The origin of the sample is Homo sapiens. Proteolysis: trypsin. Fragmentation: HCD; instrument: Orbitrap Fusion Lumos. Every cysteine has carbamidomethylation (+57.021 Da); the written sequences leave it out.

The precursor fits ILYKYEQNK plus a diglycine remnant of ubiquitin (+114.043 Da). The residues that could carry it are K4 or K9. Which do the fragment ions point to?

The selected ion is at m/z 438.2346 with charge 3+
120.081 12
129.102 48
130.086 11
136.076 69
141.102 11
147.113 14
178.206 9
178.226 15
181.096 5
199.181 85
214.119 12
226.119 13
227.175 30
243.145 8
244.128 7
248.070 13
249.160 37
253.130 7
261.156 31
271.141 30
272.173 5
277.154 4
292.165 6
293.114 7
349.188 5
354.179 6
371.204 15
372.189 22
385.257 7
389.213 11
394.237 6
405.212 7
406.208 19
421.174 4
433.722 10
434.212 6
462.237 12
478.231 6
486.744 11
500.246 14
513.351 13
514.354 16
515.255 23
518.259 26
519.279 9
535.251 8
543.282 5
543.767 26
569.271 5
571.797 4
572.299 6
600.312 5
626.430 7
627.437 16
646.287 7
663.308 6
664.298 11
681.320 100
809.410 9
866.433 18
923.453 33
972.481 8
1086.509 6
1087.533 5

Supporting ion data: y1 at 147.113, y3 at 389.213 and y5 at 681.320. Fit: K4, not K9. Site = K4; peptide = ILYK[+114.0429]YEQNK.

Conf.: secure, 99%
Interpreted peaks: 147.113 = y1 +K, 261.156 = y2 +N, 389.213 = y3 +Q, 518.259 = y4 +E, 681.320 = y5 +Y, 923.453 = y6 +K[+114.0429], 462.237 = y6++, 1086.509 = y7 +Y, 543.767 = y7++, 600.312 = y8++ +L, 227.175 = b2 +IL, 129.102 = y1-H2O, 130.086 = y1-NH3, 243.145 = y2-H2O, 244.128 = y2-NH3, 371.204 = y3-H2O, 372.189 = y3-NH3, 500.246 = y4-H2O, 663.308 = y5-H2O, 664.298 = y5-NH3, 535.251 = y7-NH3++, 199.181 = a2, 249.160 = internal LY-CO, 277.154 = internal LY, 293.114 = internal YE, 406.208 = internal YK[+114.0429], 421.174 = internal YEQ, 569.271 = internal YK[+114.0429]Y, 136.076 = immonium Y